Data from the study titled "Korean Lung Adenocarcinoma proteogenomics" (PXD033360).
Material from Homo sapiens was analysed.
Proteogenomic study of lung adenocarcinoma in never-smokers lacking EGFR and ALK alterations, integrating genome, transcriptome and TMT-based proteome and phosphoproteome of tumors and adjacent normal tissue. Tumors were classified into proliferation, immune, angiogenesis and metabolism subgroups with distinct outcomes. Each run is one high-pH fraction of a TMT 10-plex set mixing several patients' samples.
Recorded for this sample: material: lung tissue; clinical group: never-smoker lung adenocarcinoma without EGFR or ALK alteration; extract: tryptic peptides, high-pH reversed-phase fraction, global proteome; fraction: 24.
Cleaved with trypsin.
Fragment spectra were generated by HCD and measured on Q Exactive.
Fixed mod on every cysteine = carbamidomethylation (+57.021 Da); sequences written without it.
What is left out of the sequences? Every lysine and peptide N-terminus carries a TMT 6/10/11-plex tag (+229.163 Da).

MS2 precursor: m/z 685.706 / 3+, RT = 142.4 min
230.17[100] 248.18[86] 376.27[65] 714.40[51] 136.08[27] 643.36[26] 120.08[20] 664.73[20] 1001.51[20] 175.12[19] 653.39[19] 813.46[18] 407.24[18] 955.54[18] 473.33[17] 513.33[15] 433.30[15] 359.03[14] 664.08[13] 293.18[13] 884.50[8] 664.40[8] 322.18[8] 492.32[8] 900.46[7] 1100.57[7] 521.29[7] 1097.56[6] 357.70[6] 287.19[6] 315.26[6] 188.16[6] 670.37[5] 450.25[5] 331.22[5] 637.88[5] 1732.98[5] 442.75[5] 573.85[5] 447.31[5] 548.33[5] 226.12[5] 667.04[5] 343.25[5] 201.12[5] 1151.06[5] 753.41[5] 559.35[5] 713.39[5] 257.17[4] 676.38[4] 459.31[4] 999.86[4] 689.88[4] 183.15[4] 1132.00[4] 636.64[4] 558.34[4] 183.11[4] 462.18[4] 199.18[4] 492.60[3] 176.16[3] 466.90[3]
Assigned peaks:
376.27  y1
513.33  y2
257.17  y2 2+
900.46  y5
1001.51  y6
1100.57  y7
287.19  b1
643.36  b4
714.40  b5
813.46  b6
884.50  b7
955.54  b8
753.41  y4-H2O
230.17  tag ion
Assignment: GINEAVAAVTEEEHK 0.99
Mods: only the fixed ones
Theoretical neutral mass: 2054.1050 Da
Share of listed intensity explained: 43%
Bond coverage: 10 of 14
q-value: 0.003
Protein's organism: Homo sapiens
Termini: one end was not made by the enzyme